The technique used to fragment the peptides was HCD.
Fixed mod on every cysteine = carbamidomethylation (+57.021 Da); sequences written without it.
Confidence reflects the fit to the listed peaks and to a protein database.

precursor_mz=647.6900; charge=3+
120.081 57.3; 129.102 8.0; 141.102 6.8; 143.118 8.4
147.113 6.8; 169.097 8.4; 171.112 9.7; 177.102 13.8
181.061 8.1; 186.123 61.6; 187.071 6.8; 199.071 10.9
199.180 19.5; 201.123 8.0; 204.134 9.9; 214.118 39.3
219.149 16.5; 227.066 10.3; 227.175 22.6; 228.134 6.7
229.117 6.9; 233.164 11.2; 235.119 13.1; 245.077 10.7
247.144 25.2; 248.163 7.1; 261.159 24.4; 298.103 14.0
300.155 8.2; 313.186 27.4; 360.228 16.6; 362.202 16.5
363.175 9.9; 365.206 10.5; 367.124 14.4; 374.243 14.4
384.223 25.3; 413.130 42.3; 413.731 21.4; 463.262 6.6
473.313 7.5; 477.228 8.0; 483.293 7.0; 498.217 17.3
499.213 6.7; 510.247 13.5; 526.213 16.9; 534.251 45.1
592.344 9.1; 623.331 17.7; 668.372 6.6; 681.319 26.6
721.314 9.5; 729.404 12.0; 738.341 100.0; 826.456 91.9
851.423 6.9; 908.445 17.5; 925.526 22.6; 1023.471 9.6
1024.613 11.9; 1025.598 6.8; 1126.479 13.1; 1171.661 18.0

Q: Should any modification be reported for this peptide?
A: Modifications to report: none.

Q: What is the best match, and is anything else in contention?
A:
- EDADILIFVVPHQFIGK (confidence 99%)

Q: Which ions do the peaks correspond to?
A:
826.456: y7
186.123: y2-H2O
120.081: imm. F
413.130: b4-H2O
925.526: y8
413.731: y7 2+
1171.661: y10
623.331: PHQFI internal
526.213: b5-H2O
360.228: IFV internal
374.243: LIF internal
298.103: b3-H2O
510.247: PHQF internal
729.404: y6
245.077: b2
365.206: y6 2+
227.066: b2-H2O
204.134: y2
363.175: PHQ internal
592.344: y5
300.155: ADI internal
129.102: y1-H2O
473.313: LIFV internal
147.113: y1
463.262: y8 2+

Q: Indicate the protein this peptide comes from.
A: Glycerol-3-phosphate dehydrogenase [NAD(+)], cytoplasmic (GPD1, P21695), residues 84 to 100.

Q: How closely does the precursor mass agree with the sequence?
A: The m/z should be 647.6875 in theory, so the error is +3.8 ppm.

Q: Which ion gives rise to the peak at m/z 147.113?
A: m/z 147.113 is due to y1, that is, the last residue (K), charge 1+.